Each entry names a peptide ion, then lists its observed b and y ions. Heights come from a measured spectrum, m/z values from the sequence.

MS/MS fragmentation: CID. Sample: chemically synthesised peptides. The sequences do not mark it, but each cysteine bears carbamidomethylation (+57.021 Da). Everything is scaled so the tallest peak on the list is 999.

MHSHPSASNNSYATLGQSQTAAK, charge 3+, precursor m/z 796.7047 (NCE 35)
247.102 18 b4++
269.107 46 b2
289.187 54 y3
339.145 22 b6++
356.139 23 b3
367.196 77 y7++
390.235 157 y4
395.706 27 y8++
418.179 15 b8++
452.248 83 y9++
475.201 39 b9++
493.198 100 b4
502.772 71 y10++
518.293 151 y5
532.222 71 b10++
538.291 55 y11++
575.738 165 b11++
590.250 26 b5
605.325 286 y6
619.822 91 y12++
657.270 364 b12++
663.338 64 y13++
677.282 12 b6
692.789 592 b13++
720.360 23 y14++
733.384 637 y7
743.312 763 b14++
748.320 41 b7
777.381 245 y15++
790.405 999 y8
799.854 9 b15++
820.897 126 y16++
828.365 556 b16++
835.352 47 b8
856.416 73 y17++
892.394 472 b17++
899.932 9 y18++
903.489 333 y9
935.910 188 b18++
948.458 133 y19++
949.394 82 b9
999.940 118 b19++
1004.537 305 y10
1050.464 160 b20++
1060.504 47 y21++
1063.437 51 b10
1075.574 273 y11
1085.982 201 b21++
1121.501 504 b22++
1150.469 33 b11
1238.638 46 y12
1313.533 36 b12
1325.670 12 y13
1384.570 14 b13

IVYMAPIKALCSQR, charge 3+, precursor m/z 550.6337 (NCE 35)
175.119 1 y1
213.160 69 b2
275.624 1 y4++
303.178 5 y2
332.166 1 y5++
367.684 1 y6++
376.223 21 b3
390.210 4 y3
431.732 5 y7++
488.274 1 y8++
494.288 6 b9++
507.264 11 b4
536.800 107 y9++
572.319 94 y10++
578.301 20 b5
630.846 2 b11++
637.839 93 y11++
663.324 2 y5
675.353 1 b6
719.371 999 y12++
734.361 2 y6
738.391 1 b13++
768.905 39 y13++
788.438 1 b7
862.456 1 y7
916.532 1 b8
987.570 5 b9
1072.593 1 y9
1100.654 1 b10

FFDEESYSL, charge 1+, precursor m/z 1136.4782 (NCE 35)
382.197 8 y3
410.171 85 b3
469.229 12 y4
539.214 63 b4
598.272 34 y5
668.256 244 b5
727.314 52 y6
755.288 242 b6
842.341 63 y7
918.352 999 b7
989.410 7 y8
1005.384 519 b8

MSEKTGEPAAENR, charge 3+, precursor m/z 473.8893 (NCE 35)
145.085 1 y2++
175.119 16 y1
219.080 46 b2
245.124 22 y4++
280.643 1 y5++
289.136 60 b5++
289.162 60 y2
329.169 999 y6++
348.122 10 b3
382.168 107 b7++
418.204 138 y3
422.201 31 y8++
430.695 111 b8++
466.213 231 b9++
489.242 320 y4
501.732 82 b10++
536.773 90 y10++
560.279 123 y5
566.253 21 b11++
577.265 6 b5
601.294 324 y11++
623.274 11 b12++
634.286 7 b6
644.810 875 y12++
657.331 144 y6
763.329 339 b7
786.374 3 y7
843.396 2 y8
931.419 13 b9
944.443 3 y9
1002.456 2 b10

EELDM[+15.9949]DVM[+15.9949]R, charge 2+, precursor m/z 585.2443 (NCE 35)
175.119 162 y1
259.092 101 b2
322.154 529 y2
342.146 95 y5++
372.177 31 b3
399.660 200 y6++
421.223 304 y3
456.202 999 y7++
487.203 67 b4
520.723 111 y8++
536.250 752 y4
634.239 41 b5
683.285 496 y5
749.266 64 b6
798.312 834 y6
848.334 48 b7
911.396 290 y7
995.370 148 b8
1040.439 55 y8

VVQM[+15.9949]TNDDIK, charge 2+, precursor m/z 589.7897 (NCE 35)
199.144 54 b2
260.197 123 y2
327.203 62 b3
375.224 45 y3
426.692 1 y7++
474.238 69 b4
490.721 999 y8++
540.255 152 y9++
575.286 30 b5
604.294 70 y5
689.329 18 b6
705.341 135 y6
804.356 33 b7
852.377 223 y7
919.383 144 b8
980.435 244 y8
1032.467 68 b9
1079.504 6 y9

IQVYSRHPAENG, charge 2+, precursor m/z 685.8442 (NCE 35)
242.150 113 b2
319.125 32 y3
341.218 215 b3
374.211 39 b6++
390.162 14 y4
434.207 79 y8++
487.215 591 y5
491.267 62 b8++
504.282 12 b4
526.785 178 b9++
565.273 331 y10++
591.307 516 b10++
591.314 516 b5
624.274 145 y6
629.302 213 y11++
648.328 511 b11++
747.415 177 b6
780.375 85 y7
867.407 165 y8
884.474 999 b7
981.526 14 b8
1030.470 334 y9
1052.564 105 b9
1129.538 344 y10
1181.606 4 b10

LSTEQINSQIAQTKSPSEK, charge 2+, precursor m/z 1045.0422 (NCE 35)
302.171 1 b3
363.187 50 y3
431.214 27 b4
460.240 480 y4
488.259 11 y9++
547.272 545 y5
559.272 94 b5
652.346 14 y12++
672.356 98 b6
675.367 180 y6
709.368 33 y13++
765.910 36 y14++
776.415 493 y7
786.399 89 b7
815.426 18 b15++
829.939 120 y15++
873.431 60 b8
894.460 139 y16++
904.473 264 y8
907.468 13 b17++
944.984 283 y17++
971.989 50 b18++
975.511 999 y9
1001.490 178 b9
1088.595 367 y10
1114.574 203 b10
1185.611 112 b11
1216.653 151 y11
1303.685 361 y12
1313.670 130 b12
1414.717 96 b13
1417.728 623 y13
1530.812 225 y14
1542.812 123 b14
1629.844 296 b15
1658.871 41 y15
1726.897 8 b16
1787.913 5 y16
1813.929 13 b17
1888.961 3 y17
1942.972 17 b18

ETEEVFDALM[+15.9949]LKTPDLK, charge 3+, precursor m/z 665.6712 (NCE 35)
231.098 4 b2
260.197 26 y2
287.166 1 y5++
351.213 1 y6++
360.140 4 b3
375.224 1 y3
407.755 6 y7++
472.277 42 y4
481.273 52 y8++
489.183 6 b4
537.815 41 y9++
573.324 80 y5
573.334 80 y10++
588.251 13 b5
630.847 204 y11++
701.419 3 y6
704.381 999 y12++
711.845 4 b12++
735.320 6 b6
753.915 303 y13++
762.369 18 b13++
810.895 5 b14++
814.503 7 y7
850.346 9 b7
868.408 12 b15++
882.958 87 y15++
921.384 4 b8
924.950 5 b16++
933.482 5 y16++
961.539 1 y8
1034.468 3 b9
1074.623 1 y9
1145.660 1 y10
1181.503 1 b10
1294.587 1 b11
1422.682 1 b12
1506.824 1 y13
1523.730 1 b13

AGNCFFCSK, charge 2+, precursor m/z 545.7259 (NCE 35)
234.145 264 y2
243.109 108 b3
271.126 39 y4++
394.175 654 y3
403.139 290 b4
424.675 78 y6++
481.697 772 y7++
510.207 411 y8++
541.244 334 y4
550.208 10 b5
688.312 999 y5
697.276 174 b6
848.343 458 y6
857.307 128 b7
944.339 76 b8
962.386 74 y7
1019.407 18 y8